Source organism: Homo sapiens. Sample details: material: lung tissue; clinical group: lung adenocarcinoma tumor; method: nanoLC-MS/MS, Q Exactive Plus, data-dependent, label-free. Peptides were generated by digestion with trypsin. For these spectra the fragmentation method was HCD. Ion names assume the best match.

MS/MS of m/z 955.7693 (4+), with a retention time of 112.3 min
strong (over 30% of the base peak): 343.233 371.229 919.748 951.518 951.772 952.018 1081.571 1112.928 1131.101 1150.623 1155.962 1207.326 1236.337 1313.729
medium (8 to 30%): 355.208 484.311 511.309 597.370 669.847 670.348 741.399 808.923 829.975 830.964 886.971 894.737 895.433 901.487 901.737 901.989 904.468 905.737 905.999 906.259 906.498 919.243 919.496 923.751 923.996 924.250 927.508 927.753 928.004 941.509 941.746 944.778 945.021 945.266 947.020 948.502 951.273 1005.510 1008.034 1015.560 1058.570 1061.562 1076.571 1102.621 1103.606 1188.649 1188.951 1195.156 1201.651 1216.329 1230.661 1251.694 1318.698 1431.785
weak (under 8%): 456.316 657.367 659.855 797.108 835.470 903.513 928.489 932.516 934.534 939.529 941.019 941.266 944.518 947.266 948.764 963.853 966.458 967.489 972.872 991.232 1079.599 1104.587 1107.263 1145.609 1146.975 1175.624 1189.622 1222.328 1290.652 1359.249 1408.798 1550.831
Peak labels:
511.309  y4
741.399  y6
904.468  y7
1005.510  y8
1104.587  y9
1175.624  y10
1290.652  y11
886.971  y15²⁺
1008.034  y17²⁺
1081.571  y18²⁺
1131.101  y19²⁺
1195.156  y20²⁺
797.108  y20³⁺
1251.694  y21²⁺
1015.560  y26³⁺
1058.570  y27³⁺
1112.928  y28³⁺
1150.623  y29³⁺
1207.326  y31³⁺
1236.337  y32³⁺
927.508  y32⁴⁺
371.229  b4
484.311  b5
1318.698  b12
659.855  b12²⁺
1431.785  b13
829.975  b15²⁺
903.513  b16²⁺
972.872  b26³⁺
343.233  a4
456.316  a5
951.273  precursor-H2O⁴⁺
951.518  precursor-NH3⁴⁺
927.753  y32⁴⁺ M+1
928.004  y32⁴⁺ M+2
951.772  precursor-NH3⁴⁺ M+1
952.018  precursor-NH3⁴⁺ M+2
Proposed peptides:
- ISGLIYEETRGVLKVFLENVIRDAVTYTEHAKR [very high, 99%]
Monoisotopic mass: 3819.0683 Da
Bonds covered: 19 of 32
Observed mass: 3819.048 Da
Residues the ladder does not order: G3-L4, E8-V12, L17-E18, N19-R22, T28-E29, H30-R33